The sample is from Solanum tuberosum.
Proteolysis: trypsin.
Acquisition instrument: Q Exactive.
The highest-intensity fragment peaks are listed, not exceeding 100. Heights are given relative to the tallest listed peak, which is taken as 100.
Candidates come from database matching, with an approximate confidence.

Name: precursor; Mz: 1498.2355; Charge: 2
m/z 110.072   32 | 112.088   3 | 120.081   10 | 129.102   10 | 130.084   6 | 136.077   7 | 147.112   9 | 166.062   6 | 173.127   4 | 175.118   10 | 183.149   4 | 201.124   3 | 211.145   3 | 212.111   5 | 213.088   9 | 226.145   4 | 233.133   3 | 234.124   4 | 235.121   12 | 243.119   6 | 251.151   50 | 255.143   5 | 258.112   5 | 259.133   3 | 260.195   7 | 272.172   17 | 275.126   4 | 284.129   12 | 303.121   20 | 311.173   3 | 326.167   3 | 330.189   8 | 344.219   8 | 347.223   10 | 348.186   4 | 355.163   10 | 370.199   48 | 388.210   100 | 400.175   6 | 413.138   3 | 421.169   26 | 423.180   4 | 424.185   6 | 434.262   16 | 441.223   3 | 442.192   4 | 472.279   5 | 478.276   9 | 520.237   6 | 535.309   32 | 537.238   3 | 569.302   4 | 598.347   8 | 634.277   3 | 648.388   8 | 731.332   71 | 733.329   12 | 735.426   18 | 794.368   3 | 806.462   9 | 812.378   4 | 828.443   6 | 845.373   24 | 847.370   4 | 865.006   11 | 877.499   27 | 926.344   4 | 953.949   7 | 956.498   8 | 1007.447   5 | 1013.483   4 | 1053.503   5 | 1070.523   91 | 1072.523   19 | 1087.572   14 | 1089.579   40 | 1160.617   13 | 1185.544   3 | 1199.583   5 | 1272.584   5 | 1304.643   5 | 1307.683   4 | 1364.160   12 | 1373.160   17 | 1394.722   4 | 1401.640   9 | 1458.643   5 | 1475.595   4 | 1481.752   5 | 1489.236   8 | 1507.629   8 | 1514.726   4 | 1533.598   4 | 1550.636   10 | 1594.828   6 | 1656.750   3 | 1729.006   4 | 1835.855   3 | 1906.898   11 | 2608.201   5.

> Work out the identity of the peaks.
m/z 110.072: immonium H
m/z 120.081: immonium F
m/z 129.102: y1-H2O
m/z 130.084: y1-NH3
m/z 147.112: y1
m/z 173.127: internal-LS-CO
m/z 183.149: internal-PI-CO
m/z 201.124: internal-LS
m/z 211.145: internal-PI
m/z 213.088: internal-PD
m/z 235.121: internal-HP
m/z 251.151: b2
m/z 260.195: y2
m/z 275.126: internal-HH
m/z 355.163: internal-APDA
m/z 370.199: b3-H2O
m/z 388.210: b3
m/z 434.262: y4
m/z 442.192: internal-PDAAS
m/z 535.309: y5
m/z 598.347: b5
m/z 648.388: y6
m/z 735.426: y7
m/z 806.462: y8
m/z 828.443: b7
m/z 877.499: y9
m/z 953.949: b18²⁺
m/z 956.498: b8
m/z 1053.503: b10-NH3
m/z 1089.579: y11
m/z 1160.617: y12
m/z 1199.583: b11
m/z 1304.643: y26²⁺
m/z 1307.683: y13
m/z 1364.160: y27-H2O²⁺
m/z 1373.160: y27²⁺
m/z 1394.722: y14
m/z 1401.640: b13
m/z 1481.752: y15
m/z 1489.236: prec-H2O²⁺
m/z 1514.726: b14
m/z 1594.828: y16
m/z 1835.855: b17
m/z 1906.898: b18

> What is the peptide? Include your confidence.
IHHPITEQGGESDLSSFAPDAASITSSIK
Estimated confidence: confident, 99%